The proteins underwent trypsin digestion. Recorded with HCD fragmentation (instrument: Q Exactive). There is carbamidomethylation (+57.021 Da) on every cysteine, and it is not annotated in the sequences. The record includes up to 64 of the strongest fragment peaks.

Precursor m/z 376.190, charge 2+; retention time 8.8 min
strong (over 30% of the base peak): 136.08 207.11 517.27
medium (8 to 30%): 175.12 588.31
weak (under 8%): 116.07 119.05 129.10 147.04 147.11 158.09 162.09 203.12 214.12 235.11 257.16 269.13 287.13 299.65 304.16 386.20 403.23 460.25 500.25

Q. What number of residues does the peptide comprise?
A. The peptide has 7 residues.

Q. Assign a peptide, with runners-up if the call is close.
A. {"YAGGVER": "99%"}

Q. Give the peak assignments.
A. 136.08 is immonium Y; 158.09 is y1-NH3; 175.12 is y1; 207.11 is a2; 214.12 is int(GGV); 235.11 is b2; 287.13 is y2-NH3; 304.16 is y2; 386.20 is y3-NH3; 403.23 is y3; 460.25 is y4; 500.25 is y5-NH3; 517.27 is y5; 588.31 is y6

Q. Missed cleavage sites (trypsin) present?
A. None.

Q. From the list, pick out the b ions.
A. b2.

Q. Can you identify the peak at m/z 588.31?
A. m/z 588.31 is assigned as y6, that is, the last 6 residues (AGGVER), charge 1+.